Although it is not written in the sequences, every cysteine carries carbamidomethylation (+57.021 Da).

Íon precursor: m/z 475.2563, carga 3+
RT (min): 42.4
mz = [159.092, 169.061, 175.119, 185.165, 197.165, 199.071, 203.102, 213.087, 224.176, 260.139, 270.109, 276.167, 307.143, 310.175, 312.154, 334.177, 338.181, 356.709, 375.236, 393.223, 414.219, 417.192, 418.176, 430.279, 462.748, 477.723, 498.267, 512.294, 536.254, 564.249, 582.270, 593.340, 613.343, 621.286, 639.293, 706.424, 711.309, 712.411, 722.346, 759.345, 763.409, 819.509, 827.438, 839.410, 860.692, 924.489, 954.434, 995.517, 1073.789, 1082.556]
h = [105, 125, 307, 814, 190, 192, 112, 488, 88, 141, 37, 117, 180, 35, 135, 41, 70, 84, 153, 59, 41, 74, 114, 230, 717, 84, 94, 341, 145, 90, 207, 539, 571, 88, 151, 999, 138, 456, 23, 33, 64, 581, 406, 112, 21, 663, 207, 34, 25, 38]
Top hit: VIESAPDVTHVTR
Match probability: 99%
Chemical formula: C61H102N18O21 | Calculated mass: 1422.7467 Da | Precursor error: +0.3 ppm | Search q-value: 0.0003 | Protein match: Periostin isoform X1 (LOC106612876, A0A1S3T049) | Location: 681-693 | Residues whose order the peaks leave open: V1-E3
Peak identities:
| m/z | ion |
|---|---|
| 175.119 | y1 |
| 185.165 | a2 |
| 213.087 | int. PD |
| 276.167 | y2 |
| 312.154 | int. PDV |
| 338.181 | int. VTH |
| 356.709 | y6 2+ |
| 375.236 | y3 |
| 414.219 | y7 2+ |
| 462.748 | y8 2+ |
| 498.267 | y9 2+ |
| 512.294 | y4 |
| 613.343 | y5 |
| 712.411 | y6 |
| 827.438 | y7 |
| 924.489 | y8 |
| 1082.556 | y10 |
Probably co-isolated: KLLYGVVR/2 at m/z 474.31, with y4 430.279, y5 593.340, y6 706.424, y7 819.509

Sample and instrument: Species sampled: Salmo salar. Experimental condition: material: blood plasma. The enzyme used for digestion was trypsin. Source instrument: Q Exactive.